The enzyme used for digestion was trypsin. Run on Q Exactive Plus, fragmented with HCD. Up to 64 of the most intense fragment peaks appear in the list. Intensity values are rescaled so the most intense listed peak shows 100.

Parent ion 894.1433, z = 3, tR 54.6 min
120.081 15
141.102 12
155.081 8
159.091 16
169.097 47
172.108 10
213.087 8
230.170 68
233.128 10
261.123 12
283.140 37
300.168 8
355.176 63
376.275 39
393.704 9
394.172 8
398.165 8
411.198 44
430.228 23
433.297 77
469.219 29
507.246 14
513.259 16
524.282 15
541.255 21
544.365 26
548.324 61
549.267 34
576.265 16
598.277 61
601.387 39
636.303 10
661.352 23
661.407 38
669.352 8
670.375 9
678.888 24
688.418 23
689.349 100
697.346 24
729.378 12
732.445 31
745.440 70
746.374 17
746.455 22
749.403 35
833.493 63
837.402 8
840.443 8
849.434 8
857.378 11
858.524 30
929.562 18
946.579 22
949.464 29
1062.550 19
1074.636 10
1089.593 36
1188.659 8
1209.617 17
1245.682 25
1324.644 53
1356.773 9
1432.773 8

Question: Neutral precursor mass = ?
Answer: Neutral mass: 2679.408 Da; formula: (m/z − 1.00728) × 3.

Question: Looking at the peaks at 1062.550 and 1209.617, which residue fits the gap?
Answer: The gap comes to 147.067. The residue that fits is phenylalanine (F), residue mass 147.068.

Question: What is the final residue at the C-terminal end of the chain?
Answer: Lysine, K.

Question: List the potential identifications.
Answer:
1) [TMT6plex]-EC[Carbamidomethyl]GIPYIFDPGQQITAIDGK[TMT6plex]	99%

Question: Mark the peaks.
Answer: [(689.35, "b4"), (433.30, "y2"), (230.17, "tag ion"), (833.49, "y6"), (548.32, "y3"), (1324.64, "b9"), (411.20, "internal PGQQ"), (376.28, "y1"), (661.41, "y4"), (283.14, "internal PGQ"), (732.45, "y5"), (949.46, "b6"), (678.89, "y11 2+"), (661.35, "a4"), (946.58, "y7"), (1062.55, "b7"), (1209.62, "b8"), (576.27, "b3"), (120.08, "immonium F"), (524.28, "internal PGQQI"), (636.30, "internal PYIFD"), (1074.64, "y8"), (1356.77, "y11"), (670.38, "y11-NH3 2+"), (398.17, "internal DPGQ")]

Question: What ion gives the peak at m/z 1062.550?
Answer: That's b7 at m/z 1062.550, in other words the first 7 residues (ECGIPYI), charge 1+.